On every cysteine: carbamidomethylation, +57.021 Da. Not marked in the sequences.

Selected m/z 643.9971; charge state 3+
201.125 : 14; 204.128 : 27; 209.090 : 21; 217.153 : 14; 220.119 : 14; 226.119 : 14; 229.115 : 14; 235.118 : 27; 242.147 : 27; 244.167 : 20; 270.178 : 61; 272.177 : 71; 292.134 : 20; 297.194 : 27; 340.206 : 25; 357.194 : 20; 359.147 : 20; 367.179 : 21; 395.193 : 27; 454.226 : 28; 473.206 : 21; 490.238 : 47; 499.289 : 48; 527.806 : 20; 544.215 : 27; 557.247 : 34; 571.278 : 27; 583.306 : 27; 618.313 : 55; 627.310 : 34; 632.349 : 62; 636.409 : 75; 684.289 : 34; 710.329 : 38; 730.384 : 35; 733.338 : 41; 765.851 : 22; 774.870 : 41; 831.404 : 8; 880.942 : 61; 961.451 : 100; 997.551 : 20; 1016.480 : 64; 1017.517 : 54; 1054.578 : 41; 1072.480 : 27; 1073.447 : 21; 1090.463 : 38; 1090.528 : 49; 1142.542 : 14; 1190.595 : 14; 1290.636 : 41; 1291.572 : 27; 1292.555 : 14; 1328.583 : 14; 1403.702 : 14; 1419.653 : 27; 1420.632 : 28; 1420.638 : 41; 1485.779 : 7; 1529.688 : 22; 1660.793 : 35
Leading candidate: AVVIQETVEDIDKNGDGK (0.90)
PTMs: none
Molecular formula: C81H136N22O32
Theoretical neutral mass: 1928.9691 Da
Precursor error: +0.2 ppm
Explained intensity: 28%
Backbone bonds with an ion: 6 of 17
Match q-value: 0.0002
Protein's organism: Oncorhynchus mykiss
Measured neutral mass: 1928.969 Da
Assigned peaks: {"961.451": "y(9)", "270.178": "b(3)", "618.313": "y(6)", "1290.636": "y(12)", "733.338": "y(7)", "710.329": "y(13)++", "1660.793": "y(15)", "1072.480": "y(10)-H2O", "1419.653": "y(13)", "765.851": "y(14)-NH3++", "1529.688": "y(14)-H2O", "1073.447": "y(10)-NH3", "367.179": "y(7)++", "473.206": "y(5)-NH3", "359.147": "y(4)-NH3"}

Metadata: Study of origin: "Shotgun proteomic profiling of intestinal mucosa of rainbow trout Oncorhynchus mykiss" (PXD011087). Sampled organism(s): Oncorhynchus mykiss. Posterior intestinal mucosa scraped, pooled from 3 fish, lysed in urea/thiourea/CHAPS buffer, FASP digestion with trypsin/Lys-C, iRT peptides spiked; microflow C18 LC on TripleTOF 5600+, information-dependent acquisition (Top-40) for library, SWATH for quantification. Recorded for this sample: material: posterior intestinal mucosa; treatment: mock exposure (sterile tryptic soya broth); time: 3 days post exposure; extract: FASP tryptic digest. Cleaved with trypsin. Data were collected on TripleTOF 5600.